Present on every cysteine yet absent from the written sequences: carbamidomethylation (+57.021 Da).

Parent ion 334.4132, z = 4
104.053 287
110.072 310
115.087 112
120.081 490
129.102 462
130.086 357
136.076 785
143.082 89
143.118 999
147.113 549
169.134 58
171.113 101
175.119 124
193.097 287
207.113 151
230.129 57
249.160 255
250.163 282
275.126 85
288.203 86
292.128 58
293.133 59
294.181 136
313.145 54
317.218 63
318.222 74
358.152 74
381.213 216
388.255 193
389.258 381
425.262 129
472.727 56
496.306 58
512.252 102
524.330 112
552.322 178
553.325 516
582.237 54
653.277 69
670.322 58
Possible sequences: {"GIGYHHSAMSFK": "firm, 99%"}
PTMs: none; Chemical formula: C60H87N17O16S; Matched intensity: 59%; Protein match: Probable ATP-dependent RNA helicase DDX60 (DDX60, Q8IY21); Protein positions: 1260-1271; Order not fixed by the main ion series: G1-I2, G3-Y4, S7-A8
Peaks accounted for: immonium M at 104.053, immonium H at 110.072, immonium F at 120.081, y1-H2O at 129.102, y1-NH3 at 130.086, immonium Y at 136.076, a2 at 143.118, y1 at 147.113, b2 at 171.113, int. HH at 275.126, y2 at 294.181, int. GYH at 358.152, y3 at 381.213, y8^2 at 472.727, y4 at 512.252, y6 at 670.322

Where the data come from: The sample under study is from Homo sapiens. Sample details: material: high-grade serous ovarian tumour tissue; clinical group: high-grade serous ovarian cancer. The digestion used trypsin. Ion dissociation was performed by HCD.